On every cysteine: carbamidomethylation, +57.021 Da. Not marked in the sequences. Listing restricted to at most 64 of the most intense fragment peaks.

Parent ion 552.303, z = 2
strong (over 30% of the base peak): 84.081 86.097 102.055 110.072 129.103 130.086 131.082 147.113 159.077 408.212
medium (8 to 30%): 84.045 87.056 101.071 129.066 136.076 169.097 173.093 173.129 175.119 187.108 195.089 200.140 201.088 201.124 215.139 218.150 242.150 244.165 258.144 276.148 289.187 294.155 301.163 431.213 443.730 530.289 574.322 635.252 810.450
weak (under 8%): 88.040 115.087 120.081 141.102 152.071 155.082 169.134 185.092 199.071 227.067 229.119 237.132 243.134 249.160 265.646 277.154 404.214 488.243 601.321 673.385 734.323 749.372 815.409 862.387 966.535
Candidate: HGVHVAVDAAK (confidence 99%)
Molecular formula: C48H78N16O14
Theoretical neutral mass: 1102.5883 Da
Share of listed intensity explained: 47%
Backbone bonds with an ion: 10 of 10
Organism: Caenorhabditis elegans
Assignments: 129.103 -> y1-H2O | 147.113 -> y1 | 110.072 -> immonium H | 84.081 -> immonium K-NH3 | 408.212 -> b8 2+ | 130.086 -> y1-NH3 | 195.089 -> b2 | 218.150 -> y2 | 294.155 -> b3 | 289.187 -> y3 | 276.148 -> b3-H2O | 301.163 -> b6 2+ | 201.124 -> y2-NH3 | 200.140 -> y2-H2O | 431.213 -> b4 | 443.730 -> b9 2+ | 530.289 -> b5 | 810.450 -> y8 | 574.322 -> y6 | 88.040 -> immonium D | 673.385 -> y7 | 404.214 -> y4 | 265.646 -> b5 2+ | 601.321 -> b6 | 815.409 -> b8 | 966.535 -> y10

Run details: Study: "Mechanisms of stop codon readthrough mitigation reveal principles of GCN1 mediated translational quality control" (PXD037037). Organisms in this study: Caenorhabditis elegans and Homo sapiens. Digestion of the proteins employed trypsin. Acquired on Q Exactive HF with HCD.